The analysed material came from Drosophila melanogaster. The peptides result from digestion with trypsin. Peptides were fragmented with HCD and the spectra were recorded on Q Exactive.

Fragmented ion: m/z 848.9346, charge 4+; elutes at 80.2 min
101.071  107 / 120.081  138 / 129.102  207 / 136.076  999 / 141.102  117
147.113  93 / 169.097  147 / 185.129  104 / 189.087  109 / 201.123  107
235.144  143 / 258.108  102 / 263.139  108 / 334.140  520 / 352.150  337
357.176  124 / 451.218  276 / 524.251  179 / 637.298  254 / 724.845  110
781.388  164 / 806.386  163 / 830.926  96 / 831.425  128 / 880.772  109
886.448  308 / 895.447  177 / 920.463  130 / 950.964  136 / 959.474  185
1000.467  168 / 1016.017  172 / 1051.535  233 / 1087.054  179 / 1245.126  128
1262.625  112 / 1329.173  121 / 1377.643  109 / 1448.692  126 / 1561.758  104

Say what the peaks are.
y1 +K (147.11), y7 (806.39), y11 (1262.63), y12 +D (1377.64), y13 +A (1448.69), y13^2 (724.85), y14 +L (1561.76), y14^2 (781.39), y15^2 +V (830.93), y16^2 +E (895.45), y17^2 +Q (959.47), y18^2 +L (1016.02), y19^2 +A (1051.54), y20^2 +A (1087.05), y23^2 +STQ (1245.13), y25^2 +PA (1329.17), y25^3 (886.45), b2 +ST (189.09), b3 +Y (352.15), b4 +V (451.22), y1-18 (129.10), y17-17^2 (950.96), b3-18 (334.14), internal PA-28 (141.10), internal PA (169.10), internal LA (185.13), internal YV-28 (235.14), internal QE (258.11), internal YV (263.14), internal QEV (357.18), Q immonium (101.07), Y immonium (136.08), y15^2 13C (831.43)

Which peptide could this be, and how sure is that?
STYVLATPASTQAALQEVLADAEQKGEEESKK (almost certain)